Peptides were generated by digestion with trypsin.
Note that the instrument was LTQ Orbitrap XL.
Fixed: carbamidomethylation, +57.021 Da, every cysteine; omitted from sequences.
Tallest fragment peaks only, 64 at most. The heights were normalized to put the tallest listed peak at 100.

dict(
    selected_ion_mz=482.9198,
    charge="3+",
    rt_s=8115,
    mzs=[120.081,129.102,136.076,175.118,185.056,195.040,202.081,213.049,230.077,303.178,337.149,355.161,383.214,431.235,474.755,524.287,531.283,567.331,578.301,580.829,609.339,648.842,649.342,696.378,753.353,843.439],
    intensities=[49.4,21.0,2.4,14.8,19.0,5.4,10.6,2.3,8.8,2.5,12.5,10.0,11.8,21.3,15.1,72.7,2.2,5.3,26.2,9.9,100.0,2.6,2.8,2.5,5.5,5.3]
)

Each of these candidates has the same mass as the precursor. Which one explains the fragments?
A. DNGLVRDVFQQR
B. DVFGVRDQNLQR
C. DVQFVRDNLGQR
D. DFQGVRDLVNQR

Answer: A
Per candidate, the matched b and y ions number 9 for A, 2 for B, 2 for C and 2 for D.

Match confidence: firm
Labelled peaks: imm(F) 120.081, y1 175.118, a2 202.081, b2-NH3 213.049, b2 230.077, y2 303.178, y3 431.235, y7^2+ 474.755, y8^2+ 524.287, y4 578.301, y9^2+ 580.829, y10^2+ 609.339, b7-NH3 753.353